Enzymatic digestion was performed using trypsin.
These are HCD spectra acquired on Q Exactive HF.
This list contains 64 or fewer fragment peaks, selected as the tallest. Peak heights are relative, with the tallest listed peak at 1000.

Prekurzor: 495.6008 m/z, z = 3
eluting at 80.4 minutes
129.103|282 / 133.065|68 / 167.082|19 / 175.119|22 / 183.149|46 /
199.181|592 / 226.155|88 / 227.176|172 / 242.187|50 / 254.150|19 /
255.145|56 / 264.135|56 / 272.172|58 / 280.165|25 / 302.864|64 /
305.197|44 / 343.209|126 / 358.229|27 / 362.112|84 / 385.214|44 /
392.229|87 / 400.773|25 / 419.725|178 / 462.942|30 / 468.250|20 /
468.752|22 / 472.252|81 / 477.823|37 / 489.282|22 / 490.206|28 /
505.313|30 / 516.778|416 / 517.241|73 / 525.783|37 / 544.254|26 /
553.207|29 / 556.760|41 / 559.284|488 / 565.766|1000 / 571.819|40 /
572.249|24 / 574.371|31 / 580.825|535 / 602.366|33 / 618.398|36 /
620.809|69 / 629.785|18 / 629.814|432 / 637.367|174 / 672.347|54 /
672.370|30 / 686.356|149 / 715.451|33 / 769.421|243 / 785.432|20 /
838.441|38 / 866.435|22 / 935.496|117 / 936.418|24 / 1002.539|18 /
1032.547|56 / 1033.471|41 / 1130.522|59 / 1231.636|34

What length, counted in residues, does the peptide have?
Number of residues: 13.

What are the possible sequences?
ILKPPS[Phospho]PISEAPR [99%]

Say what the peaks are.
{"y10^2": 565.766, "a2": 199.181, "y11-H3PO4^2": 580.825, "y5": 559.284, "y11^2": 629.814, "y10-H3PO4^2": 516.778, "y7": 769.421, "y8-H3PO4^2": 419.725, "y12-H3PO4^2": 637.367, "b2": 227.176, "y12^2": 686.356, "y3": 343.209, "y9-H3PO4": 935.496, "int(KP)": 226.155, "int(PPS[Phospho])": 362.112, "y4": 472.252, "y9^2": 517.241, "y11-H2O^2": 620.809, "y10": 1130.522, "y2": 272.172, "y10-H3PO4": 1032.547, "y2-NH3": 255.145, "int(LK)": 242.187, "y7^2": 385.214, "y9": 1033.471, "y10-H2O^2": 556.760, "y8-H3PO4": 838.441, "b6-H3PO4": 618.398, "b7-H3PO4": 715.451, "y6": 672.370, "precursor-H3PO4^3": 462.942, "int(KPPS[Phospho])": 490.206, "b7-H3PO4^2": 358.229, "y8": 936.418, "int(PPS[Phospho]PI)": 572.249, "y9-H3PO4^2 iso1": 468.752, "y1": 175.119, "y9-H3PO4^2": 468.250}

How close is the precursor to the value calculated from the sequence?
Expected m/z 495.6006; deviation +0.4 ppm.

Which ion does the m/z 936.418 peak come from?
m/z 936.418 is y8: the last 8 residues (SPISEAPR), charge 1+.

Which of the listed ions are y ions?
y1, y2, y3, y4, y5, y6, y7, y8, y9, y10, y11 and y12.